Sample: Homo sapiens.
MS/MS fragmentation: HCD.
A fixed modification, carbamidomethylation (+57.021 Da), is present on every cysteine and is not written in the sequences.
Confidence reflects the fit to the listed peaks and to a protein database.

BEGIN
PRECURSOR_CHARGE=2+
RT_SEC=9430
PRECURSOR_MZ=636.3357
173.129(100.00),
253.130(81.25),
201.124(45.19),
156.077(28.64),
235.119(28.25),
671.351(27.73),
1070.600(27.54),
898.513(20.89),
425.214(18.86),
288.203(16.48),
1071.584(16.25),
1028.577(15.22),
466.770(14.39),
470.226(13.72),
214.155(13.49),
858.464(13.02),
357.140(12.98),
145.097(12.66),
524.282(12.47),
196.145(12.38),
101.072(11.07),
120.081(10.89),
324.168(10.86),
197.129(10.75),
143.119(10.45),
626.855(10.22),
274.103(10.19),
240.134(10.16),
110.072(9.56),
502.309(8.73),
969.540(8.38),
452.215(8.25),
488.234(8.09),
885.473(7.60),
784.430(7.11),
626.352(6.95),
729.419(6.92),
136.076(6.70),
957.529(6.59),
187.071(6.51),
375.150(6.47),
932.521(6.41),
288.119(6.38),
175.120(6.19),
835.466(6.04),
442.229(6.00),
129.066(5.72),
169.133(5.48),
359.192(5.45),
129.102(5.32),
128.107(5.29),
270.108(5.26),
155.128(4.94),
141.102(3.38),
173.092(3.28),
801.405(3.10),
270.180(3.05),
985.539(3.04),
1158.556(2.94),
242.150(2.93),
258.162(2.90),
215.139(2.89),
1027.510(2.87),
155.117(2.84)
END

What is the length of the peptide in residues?
Length: 12 residues.

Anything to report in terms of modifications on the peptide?
No, none to report.

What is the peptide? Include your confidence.
ISADTIFVTAPH [99%]

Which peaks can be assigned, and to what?
y1 156.077, y2 253.130, y3 324.168, y4 425.214, y5 524.282, y6 671.351, y7 784.430, y8 885.473, b2 201.124, b5 488.234, y2-H2O 235.119, b5-H2O 470.226, a2 173.129, internal-TA-CO 145.097, internal-TA 173.092, internal-AD 187.071, internal-TI-H2O 197.129, internal-TI 215.139, internal-ADT-H2O 270.108, internal-SAD 274.103, internal-ADT 288.119, internal-SADT 375.150, imm. H 110.072, imm. F 120.081

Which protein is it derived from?
Clathrin heavy chain 2 (CLTCL1, P53675), residues 298 to 309.

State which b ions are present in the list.
b2 and b5.

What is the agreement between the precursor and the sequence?
Calculation gives m/z 636.3352, hence an error of +0.9 ppm.

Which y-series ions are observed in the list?
y1, y2, y3, y4, y5, y6, y7 and y8.